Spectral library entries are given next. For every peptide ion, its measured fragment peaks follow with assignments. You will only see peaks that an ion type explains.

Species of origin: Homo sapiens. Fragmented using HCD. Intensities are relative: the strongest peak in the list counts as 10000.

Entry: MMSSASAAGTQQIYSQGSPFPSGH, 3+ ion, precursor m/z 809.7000
136.076 [1587] (Y immonium)
156.077 [1230] (y1)
212.104 [370] (TQ-18 internal)
213.099 [1184] (y2)
216.099 [279] (SQ internal)
230.115 [849] (TQ internal)
257.125 [1506] (QQ internal)
269.125 [605] (GTQ-18 internal)
287.137 [284] (GTQ internal)
300.131 [837] (y3)
379.171 [748] (y4-18)
397.185 [10000] (y4)
544.251 [861] (y5)
641.305 [5669] (y6)
728.338 [1736] (y7)
767.352 [750] (y8-18)
785.357 [2886] (y8)
896.388 [1500] (y9-17)
913.421 [306] (y9)
982.439 [734] (y10-18)
1000.452 [2976] (y10)
1145.502 [846] (y11-18)
1163.519 [3501] (y11)
1276.605 [941] (y12)
Match confidence: very strong, 98%

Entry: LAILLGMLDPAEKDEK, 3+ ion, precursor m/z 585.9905
129.102 [923] (y1-18)
130.087 [469] (y1-17)
147.112 [654] (y1)
157.134 [4026] (a2)
161.074 [567] (GM-28 internal)
185.128 [4363] (b2)
189.069 [580] (GM internal)
199.181 [6846] (IL-28 internal)
227.176 [3787] (IL internal)
258.144 [1226] (y2-18)
276.155 [845] (y2)
284.197 [1055] (LLG internal)
298.139 [791] (PAE internal)
298.212 [4509] (b3)
302.152 [1076] (LGM internal)
391.186 [927] (y3)
519.279 [1116] (y4)
541.259 [2321] (PAEKD internal)
648.319 [1022] (y5)
670.306 [1142] (PAEKDE internal)
798.409 [649] (y7-18)
816.410 [10000] (y7)
931.432 [2129] (y8)
1044.518 [1005] (y9)
1232.591 [912] (y11)
Match confidence: very strong, 99%

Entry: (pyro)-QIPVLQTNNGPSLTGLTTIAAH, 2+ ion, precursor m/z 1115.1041
110.072 [1083] (H immonium)
156.077 [6357] (y1)
185.127 [586] (IA internal)
197.128 [3025] (a2)
227.115 [3291] (y2)
242.150 [1891] (LQ internal)
298.151 [7583] (y3)
310.213 [3140] (IPV internal)
322.177 [4705] (b3)
343.199 [595] (LQT internal)
393.250 [3774] (a4)
411.233 [1742] (y4)
421.245 [10000] (b4)
438.273 [4202] (PVLQ internal)
506.336 [799] (a5)
512.279 [3293] (y5)
534.329 [3840] (b5)
613.326 [3774] (y6)
763.432 [1680] (b7)
783.435 [4060] (y8)
884.489 [4773] (y9)
895.972 [681] (y18-18(2+))
896.460 [1890] (y18-17(2+))
994.522 [2462] (y20-17(2+))
997.558 [718] (y10)
1003.030 [2284] (y20(2+))
1048.539 [980] (b10)
1106.596 [740] (precursor-17(2+))
1181.651 [4272] (y12)
1238.666 [5249] (y13)
1352.696 [2012] (y14)
1466.737 [2678] (y15)
1550.758 [856] (y16-17)
1567.816 [4883] (y16)
1678.818 [998] (y17-17)
Match confidence: very strong, 99%